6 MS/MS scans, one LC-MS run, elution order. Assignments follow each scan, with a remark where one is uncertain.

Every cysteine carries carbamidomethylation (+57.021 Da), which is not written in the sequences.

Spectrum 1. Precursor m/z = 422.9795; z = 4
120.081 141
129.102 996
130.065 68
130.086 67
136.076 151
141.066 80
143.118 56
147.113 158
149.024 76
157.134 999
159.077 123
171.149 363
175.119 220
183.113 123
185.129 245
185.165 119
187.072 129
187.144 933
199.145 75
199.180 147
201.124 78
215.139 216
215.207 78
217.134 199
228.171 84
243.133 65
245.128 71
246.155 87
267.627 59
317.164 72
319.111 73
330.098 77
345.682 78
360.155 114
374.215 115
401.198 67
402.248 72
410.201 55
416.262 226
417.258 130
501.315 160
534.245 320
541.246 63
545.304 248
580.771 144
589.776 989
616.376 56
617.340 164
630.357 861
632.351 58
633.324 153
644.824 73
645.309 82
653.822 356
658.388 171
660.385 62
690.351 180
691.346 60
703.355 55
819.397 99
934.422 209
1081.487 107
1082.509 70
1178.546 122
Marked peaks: y1 +K = 147.11, y3 +NR = 417.26, y5 +SE = 633.32, y5(2+) = 317.16, y6 +G = 690.35, y6(2+) = 345.68, y7 +E = 819.40, y7(2+) = 410.20, y8 +D = 934.42, y9 +F = 1081.49, y9(2+) = 541.25, y10 +P = 1178.55, y10(2+) = 589.78, y11(2+) +K = 653.82, y12(2+) +V = 703.36, b2 +AI = 185.13, y1-H2O = 129.10, y1-NH3 = 130.09, y7-H2O(2+) = 401.20, y10-H2O(2+) = 580.77, y11-H2O(2+) = 644.82, y11-NH3(2+) = 645.31, a2 = 157.13, internal-PFD = 360.16, imm F = 120.08
Candidate sequences: {"AIVVKPFDEGSENRK": 0.99}

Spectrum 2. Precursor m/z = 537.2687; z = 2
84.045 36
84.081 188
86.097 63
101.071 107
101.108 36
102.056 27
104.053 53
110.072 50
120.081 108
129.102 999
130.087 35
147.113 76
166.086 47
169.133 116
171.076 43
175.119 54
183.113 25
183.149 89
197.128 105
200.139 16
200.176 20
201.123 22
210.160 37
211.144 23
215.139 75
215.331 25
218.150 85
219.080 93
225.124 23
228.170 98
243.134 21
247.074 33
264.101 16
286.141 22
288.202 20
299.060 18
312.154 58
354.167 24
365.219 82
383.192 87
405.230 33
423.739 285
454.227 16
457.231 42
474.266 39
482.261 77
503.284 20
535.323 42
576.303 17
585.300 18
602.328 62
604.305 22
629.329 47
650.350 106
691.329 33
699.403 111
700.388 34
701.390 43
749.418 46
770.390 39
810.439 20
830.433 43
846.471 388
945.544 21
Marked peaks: y1 +K = 147.11, y2 +A = 218.15, y5 +VDA = 503.28, y7 +PV = 699.40, b2 +DM = 247.07, y1-H2O = 129.10, y1-NH3 = 130.09, y2-H2O = 200.14, y2-NH3 = 201.12, y8-NH3 = 810.44, y8-H2O(2+) = 405.23, a2 = 219.08, imm Q-NH3 = 84.05, imm K-NH3 = 84.08, imm Q = 101.07, imm K = 101.11, imm M = 104.05
Candidate sequences: {"DMQPVVDAAK": 0.90}

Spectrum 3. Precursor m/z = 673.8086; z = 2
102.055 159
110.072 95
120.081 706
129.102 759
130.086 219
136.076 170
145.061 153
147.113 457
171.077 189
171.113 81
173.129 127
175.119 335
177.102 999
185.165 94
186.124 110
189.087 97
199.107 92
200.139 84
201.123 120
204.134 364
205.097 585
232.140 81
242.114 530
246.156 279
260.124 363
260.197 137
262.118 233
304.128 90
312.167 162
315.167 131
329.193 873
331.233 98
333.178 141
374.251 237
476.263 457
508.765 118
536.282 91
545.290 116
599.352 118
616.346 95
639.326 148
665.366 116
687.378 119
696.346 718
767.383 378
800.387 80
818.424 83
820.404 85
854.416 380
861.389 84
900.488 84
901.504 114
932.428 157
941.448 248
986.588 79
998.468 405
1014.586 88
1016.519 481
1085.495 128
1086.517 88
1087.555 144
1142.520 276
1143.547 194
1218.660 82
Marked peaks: y1 +R = 175.12, y2 +G = 232.14, y3 +P = 329.19, y4 +F = 476.26, y5 +Y = 639.33, y6 +G = 696.35, y7 +A = 767.38, y8 +S = 854.42, y9 +S = 941.45, y10 +G = 998.47, y11 +S = 1085.50, y12 +G = 1142.52, b2 +GF = 205.10, b3 +G = 262.12, y3-NH3 = 312.17, a2 = 177.10, internal-GS = 145.06, imm F = 120.08, imm Y = 136.08
Candidate sequences: {"GFGSGSSAGYFPGR": 0.99}
Another precursor seems to contribute: STAAPTMAAALDAR, charge 2, m/z 673.84; its peaks: b2 = 189.09, y2 = 246.16, b3 = 260.12, y7 = 687.38, y8 = 818.42, y10 = 1016.52, y11 = 1087.56

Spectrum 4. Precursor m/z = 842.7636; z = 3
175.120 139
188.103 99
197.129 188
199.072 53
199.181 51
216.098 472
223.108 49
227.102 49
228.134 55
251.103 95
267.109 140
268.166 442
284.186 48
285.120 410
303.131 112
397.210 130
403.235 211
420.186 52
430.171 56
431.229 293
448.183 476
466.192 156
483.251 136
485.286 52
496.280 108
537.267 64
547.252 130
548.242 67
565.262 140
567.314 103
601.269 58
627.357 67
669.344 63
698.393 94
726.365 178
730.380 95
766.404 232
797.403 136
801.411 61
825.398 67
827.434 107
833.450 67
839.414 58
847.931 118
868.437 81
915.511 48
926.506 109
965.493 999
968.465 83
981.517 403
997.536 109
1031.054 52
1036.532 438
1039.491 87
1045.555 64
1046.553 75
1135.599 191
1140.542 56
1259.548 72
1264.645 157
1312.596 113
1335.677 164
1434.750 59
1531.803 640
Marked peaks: y1 +R = 175.12, y7 = 669.34, y8 +G = 726.37, y9 +A = 797.40, y10 +A = 868.44, y11 +P = 965.49, y11(2+) = 483.25, y12 +A = 1036.53, y13 +V = 1135.60, y14 +E = 1264.65, y15 +A = 1335.68, y16 +V = 1434.75, y17 +P = 1531.80, y17(2+) = 766.40, y18(2+) +Y = 847.93, y21(2+) +PVA = 981.52, y22(2+) +V = 1031.05, b2 +NT = 216.10, b3 +S = 303.13, b4 +Y = 466.19, b5 +V = 565.26, b2-NH3 = 199.07, b3-H2O = 285.12, b4-H2O = 448.18, b5-H2O = 547.25, b5-NH3 = 548.24, a2 = 188.10, a5 = 537.27, internal-VP = 197.13, internal-SY-CO = 223.11, internal-SY = 251.10, internal-PVA = 268.17, internal-PVAE = 397.21, internal-PVAY = 431.23, internal-PVAEV = 496.28, internal-PVAEVA = 567.31
Candidate sequences: {"NTSYVPVAYPVAEVAPAAGGGTAAHR": 0.99}

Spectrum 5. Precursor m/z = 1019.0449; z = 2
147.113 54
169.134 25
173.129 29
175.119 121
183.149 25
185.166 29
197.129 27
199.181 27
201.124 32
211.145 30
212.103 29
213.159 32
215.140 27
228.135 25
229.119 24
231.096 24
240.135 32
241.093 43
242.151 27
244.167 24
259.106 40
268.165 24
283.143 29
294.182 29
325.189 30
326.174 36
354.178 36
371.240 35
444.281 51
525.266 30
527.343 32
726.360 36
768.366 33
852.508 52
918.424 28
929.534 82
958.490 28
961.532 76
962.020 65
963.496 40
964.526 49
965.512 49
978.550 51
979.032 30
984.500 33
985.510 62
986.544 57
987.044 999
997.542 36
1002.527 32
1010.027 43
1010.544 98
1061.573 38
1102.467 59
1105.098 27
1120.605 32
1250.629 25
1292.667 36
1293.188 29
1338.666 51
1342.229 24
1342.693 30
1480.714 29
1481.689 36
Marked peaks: y1 +R = 175.12, y3 +PV = 371.24, y4 +R = 527.34, y7 +PVE = 852.51, y17(2+) = 961.53, b2 +DL = 229.12, y8-NH3 = 964.53, y9-NH3 = 1061.57, y17-CH4SO(2+) = 929.53, b5-H2O = 525.27, a2 = 201.12, precursor-CH4SO(2+) = 987.04
Candidate sequences: {"DLNSLVGM(ox)LPEPVERPVR": 0.90}

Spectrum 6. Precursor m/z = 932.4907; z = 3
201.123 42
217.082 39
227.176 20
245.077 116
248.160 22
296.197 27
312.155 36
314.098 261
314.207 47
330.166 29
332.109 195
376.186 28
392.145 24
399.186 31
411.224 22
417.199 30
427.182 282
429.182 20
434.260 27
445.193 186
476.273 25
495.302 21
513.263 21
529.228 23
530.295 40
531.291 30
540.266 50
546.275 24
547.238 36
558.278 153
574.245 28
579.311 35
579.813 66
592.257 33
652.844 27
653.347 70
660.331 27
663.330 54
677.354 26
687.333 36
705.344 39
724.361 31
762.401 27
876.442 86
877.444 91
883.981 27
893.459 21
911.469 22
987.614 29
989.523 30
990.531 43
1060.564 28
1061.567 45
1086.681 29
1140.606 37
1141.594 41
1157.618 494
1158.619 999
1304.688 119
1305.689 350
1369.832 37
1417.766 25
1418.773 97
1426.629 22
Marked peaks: no ion series assigned
Candidate sequences: unassigned
Part of the spectrum fits: DESLLFPAINVNDSVTK, charge 2, m/z 931.48; its peaks: b2 = 245.08, y2 = 248.16, b3 = 332.11, y4 = 434.26, b4 = 445.19, b5 = 558.28, y6 = 663.33, b6 = 705.34, y7 = 762.40, y8 = 876.44, y9 = 989.52, y10 = 1060.56, y11 = 1157.62, y12 = 1304.69, y13 = 1417.77

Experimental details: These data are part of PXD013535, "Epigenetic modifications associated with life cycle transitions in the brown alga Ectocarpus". This one is from Ectocarpus siliculosus. Enzyme: trypsin. Instrument = Q Exactive HF-X; fragmentation = HCD.